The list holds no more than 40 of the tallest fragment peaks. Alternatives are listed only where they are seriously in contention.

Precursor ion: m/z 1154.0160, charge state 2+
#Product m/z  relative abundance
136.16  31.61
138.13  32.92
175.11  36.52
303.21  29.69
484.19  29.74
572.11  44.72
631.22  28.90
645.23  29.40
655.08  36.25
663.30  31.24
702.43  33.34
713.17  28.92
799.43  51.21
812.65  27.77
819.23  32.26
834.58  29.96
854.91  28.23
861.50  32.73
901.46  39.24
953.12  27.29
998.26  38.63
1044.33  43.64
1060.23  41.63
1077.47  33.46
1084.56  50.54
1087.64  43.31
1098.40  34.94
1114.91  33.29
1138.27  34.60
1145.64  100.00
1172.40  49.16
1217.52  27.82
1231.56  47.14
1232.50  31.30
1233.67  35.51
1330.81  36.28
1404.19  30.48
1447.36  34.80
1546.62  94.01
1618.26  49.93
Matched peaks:
175.11: y(1) +R
303.21: y(2) +K
834.58: y(7)
1084.56: y(9) +SY
1231.56: y(10) +F
1330.81: y(11) +V
1546.62: y(13) +TD
484.19: b(5)-H2O
136.16: immonium Y
1232.50: y(10) iso1
Rank 1: EGSLDSTATDVFSYSEEGEKR (prob. 0.90)
Modifications: none | Chemical formula: C96H147N25O41 | Precursor error: -0.5 ppm

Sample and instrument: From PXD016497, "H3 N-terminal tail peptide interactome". Sampled organism(s): Xenopus laevis. Conditions of this sample: material: egg extract; extract: biotinylated H3.3 N-terminal tail peptide pull-down, streptavidin beads. Digest: trypsin. Mass spectrometer Orbitrap Fusion, fragmentation HCD. Fragment tolerance: 0.5 m/z.